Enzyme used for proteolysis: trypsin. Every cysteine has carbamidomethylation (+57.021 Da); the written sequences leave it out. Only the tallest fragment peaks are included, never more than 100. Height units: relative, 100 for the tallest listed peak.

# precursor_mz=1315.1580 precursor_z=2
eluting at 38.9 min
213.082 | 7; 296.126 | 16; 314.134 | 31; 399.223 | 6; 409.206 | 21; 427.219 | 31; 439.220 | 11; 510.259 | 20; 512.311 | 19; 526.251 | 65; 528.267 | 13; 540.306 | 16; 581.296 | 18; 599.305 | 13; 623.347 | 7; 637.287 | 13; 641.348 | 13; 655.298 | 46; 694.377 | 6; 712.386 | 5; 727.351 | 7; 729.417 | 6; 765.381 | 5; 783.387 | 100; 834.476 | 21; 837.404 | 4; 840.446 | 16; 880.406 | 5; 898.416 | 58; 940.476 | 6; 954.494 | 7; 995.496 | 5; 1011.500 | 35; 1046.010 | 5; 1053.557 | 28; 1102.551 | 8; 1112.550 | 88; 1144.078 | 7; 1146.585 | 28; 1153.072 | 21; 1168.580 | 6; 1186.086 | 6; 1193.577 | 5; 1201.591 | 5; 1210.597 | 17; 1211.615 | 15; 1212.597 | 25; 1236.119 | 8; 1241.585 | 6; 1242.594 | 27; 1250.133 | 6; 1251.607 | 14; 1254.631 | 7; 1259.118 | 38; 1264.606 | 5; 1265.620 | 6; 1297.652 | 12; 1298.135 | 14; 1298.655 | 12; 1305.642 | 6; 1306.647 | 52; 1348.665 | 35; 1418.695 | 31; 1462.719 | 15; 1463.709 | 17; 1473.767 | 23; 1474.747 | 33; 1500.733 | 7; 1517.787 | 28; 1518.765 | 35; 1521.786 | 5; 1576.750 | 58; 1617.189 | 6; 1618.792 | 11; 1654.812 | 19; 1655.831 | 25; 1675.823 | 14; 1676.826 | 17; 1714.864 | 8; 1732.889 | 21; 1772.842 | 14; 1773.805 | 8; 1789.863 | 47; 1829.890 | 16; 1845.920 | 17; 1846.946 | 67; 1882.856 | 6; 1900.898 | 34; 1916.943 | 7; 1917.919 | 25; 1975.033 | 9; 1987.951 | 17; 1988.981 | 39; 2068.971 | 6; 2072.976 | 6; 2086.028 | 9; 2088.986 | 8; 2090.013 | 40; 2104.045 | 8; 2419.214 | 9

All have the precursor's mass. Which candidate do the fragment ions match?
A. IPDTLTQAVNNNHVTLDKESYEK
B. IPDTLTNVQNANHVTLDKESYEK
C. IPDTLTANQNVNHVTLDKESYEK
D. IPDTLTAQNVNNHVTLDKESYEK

D - IPDTLTAQNVNNHVTLDKESYEK. b and y ions with a match: 26 for A, 22 for B, 26 for C and 30 for D.

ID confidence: 99%
Ion assignments: y3+ = 439.220, y4+ = 526.251, y5+ = 655.298, y6+ = 783.387, y7+ = 898.416, y8+ = 1011.500, y9+ = 1112.550, y10+ = 1211.615, y11+ = 1348.665, y12+ = 1462.719, y13+ = 1576.750, y14+ = 1675.823, y15+ = 1789.863, y16+ = 1917.919, y17+ = 1988.981, y18+ = 2090.013, y21+ = 2419.214, b4+ = 427.219, b5+ = 540.306, b6+ = 641.348, b7+ = 712.386, b8+ = 840.446, b9+ = 954.494, b10+ = 1053.557, b13+ = 1418.695, b14+ = 1517.787, b15+ = 1618.792, b17+ = 1846.946, b18+ = 1975.033, b19+ = 2104.045, y5-H2O+ = 637.287, y6-H2O+ = 765.381, y7-H2O+ = 880.406, y15-NH3+ = 1772.842, y16-NH3+ = 1900.898, y18-NH3+ = 2072.976, y20-NH3++ = 1144.078, y21-NH3++ = 1201.591, b4-H2O+ = 409.206, b6-H2O+ = 623.347, b7-H2O+ = 694.377, b12-NH3+ = 1264.606, b14-NH3+ = 1500.733, b16-NH3+ = 1714.864, b17-NH3+ = 1829.890, b19-H2O+ = 2086.028, b21-H2O++ = 1168.580, a4+ = 399.223, a5+ = 512.311, p-NH3++ = 1306.647, int. PDT-H2O = 296.126, int. PDT = 314.134, int. PDTLT = 528.267, int. PDTLTA = 599.305, b12-NH3+ isotope = 1265.620, y14+ isotope = 1676.826